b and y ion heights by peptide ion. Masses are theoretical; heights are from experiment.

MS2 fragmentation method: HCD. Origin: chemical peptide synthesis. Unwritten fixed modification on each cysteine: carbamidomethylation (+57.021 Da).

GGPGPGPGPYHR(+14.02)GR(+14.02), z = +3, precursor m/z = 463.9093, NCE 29
212.103	60	b3
269.124	100	b4
366.177	10	b5
407.228	20	y6²⁺
435.738	20	y7²⁺
484.265	270	y8²⁺
512.775	250	y9²⁺
561.302	999	y10²⁺
589.812	759	y11²⁺
638.339	50	y12²⁺

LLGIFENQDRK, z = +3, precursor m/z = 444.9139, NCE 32
147.113	90	y1
152.111	30	y2²⁺
227.175	280	b2
284.197	160	b3
303.214	430	y2
330.675	100	y5²⁺
395.196	140	y6²⁺
418.241	120	y3
468.730	999	y7²⁺
525.272	130	y8²⁺
546.299	160	y4
553.783	609	y9²⁺
610.325	160	y10²⁺
660.342	559	y5
789.385	500	y6
936.453	659	y7
1049.537	20	y8
1106.559	30	y9

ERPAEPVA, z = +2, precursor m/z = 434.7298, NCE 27
189.123	10	y2
286.151	20	b2
286.176	90	y3
292.145	60	b5²⁺
340.672	330	b6²⁺
390.206	30	b7²⁺
454.241	40	b4
583.283	999	b5
680.336	80	b6
779.405	100	b7

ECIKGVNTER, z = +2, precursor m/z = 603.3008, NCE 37
175.119	200	y1
290.081	420	b2
304.162	20	y2
402.222	140	y7²⁺
403.165	20	b3
405.209	40	y3
458.764	20	y8²⁺
519.252	130	y4
538.779	50	y9²⁺
588.281	10	b5
618.321	100	y5
675.342	999	y6
803.437	609	y7
916.521	230	y8
1076.552	10	y9

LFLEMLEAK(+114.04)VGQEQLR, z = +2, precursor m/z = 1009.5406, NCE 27
175.119	150	y1
261.160	230	b2
288.203	90	y2
374.244	80	b3
416.262	90	y3
503.286	240	b4
545.304	80	y4
634.327	250	b5
673.363	170	y5
730.384	999	y6
747.411	150	b6
758.401	90	y12²⁺
822.922	130	y13²⁺
829.453	779	y7
876.454	190	b7
879.464	260	y14²⁺
947.491	140	b8
952.999	160	y15²⁺
1071.591	569	y8
1142.628	719	y9
1189.629	230	b9
1271.670	789	y10
1288.697	150	b10
1384.754	350	y11
1515.795	240	y12

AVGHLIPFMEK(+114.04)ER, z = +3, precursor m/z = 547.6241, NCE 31
171.113	80	b2
175.119	170	y1
228.134	30	b3
273.653	30	y3²⁺
296.184	40	b6²⁺
304.162	180	y2
338.175	30	y4²⁺
344.711	410	b7²⁺
365.193	60	b4
403.695	180	y5²⁺
418.245	70	b8²⁺
478.277	330	b5
525.755	430	y7²⁺
546.299	519	y3
548.286	160	b10²⁺
582.297	40	y8²⁺
591.361	989	b6
675.342	999	y4
688.414	90	b7
735.880	50	y11²⁺
785.414	30	y12²⁺
806.383	969	y5
835.482	430	b8
953.451	260	y6
966.523	80	b9
1050.504	210	y7

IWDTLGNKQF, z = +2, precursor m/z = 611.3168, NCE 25
166.086	314	y1
294.145	257	y2
300.171	542	b2
415.198	200	b3
422.240	257	y3
516.245	143	b4
528.777	114	b9²⁺
536.283	57	y4
554.775	143	y9²⁺
593.304	571	y5
629.329	114	b5
706.388	228	y6
800.394	29	b7
807.436	285	y7
922.463	999	y8
928.489	114	b8
1056.547	171	b9
1108.542	228	y9

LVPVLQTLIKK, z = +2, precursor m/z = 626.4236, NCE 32
147.113	60	y1
213.160	80	b2
275.208	40	y2
310.213	40	b3
388.292	20	y3
422.287	20	y7²⁺
471.821	20	y8²⁺
501.376	10	y4
520.347	999	y9²⁺
569.882	20	y10²⁺
602.424	40	y5
730.482	70	y6
843.566	250	y7
942.635	60	y8
1039.687	260	y9

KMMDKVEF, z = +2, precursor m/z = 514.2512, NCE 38
166.086	999	y1
260.143	174	b2
295.129	87	y2
391.183	174	b3
506.210	956	b4
522.292	217	y4
634.305	348	b5
637.319	87	y5
733.374	130	b6
768.360	174	y6
899.400	87	y7

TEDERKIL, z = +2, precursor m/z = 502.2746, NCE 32
132.102	160	y1
231.098	320	b2
245.186	90	y2
329.716	50	y5²⁺
346.124	80	b3
373.281	20	y3
380.185	90	b6²⁺
387.229	120	y6²⁺
436.727	490	b7²⁺
451.751	150	y7²⁺
529.382	100	y4
631.268	40	b5
658.425	330	y5
759.363	480	b6
773.452	999	y6
872.447	90	b7
902.494	200	y7

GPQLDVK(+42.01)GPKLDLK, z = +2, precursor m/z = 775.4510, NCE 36
147.113	629	y1
155.081	480	b2
260.197	699	y2
283.140	829	b3
375.224	250	y3
396.224	100	b4
488.308	240	y4
610.320	100	b6
713.456	450	y6
770.477	999	y7
940.583	669	y8
1039.651	539	y9
1154.678	679	y10
1267.762	370	y11
1290.705	210	b12

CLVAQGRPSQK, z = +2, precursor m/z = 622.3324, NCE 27
147.113	230	y1
274.122	929	b2
373.190	559	b3
444.228	230	b4
459.256	180	y4
485.775	210	y9²⁺
672.379	450	y6
785.409	270	b7
800.437	440	y7
871.474	999	y8
970.543	799	y9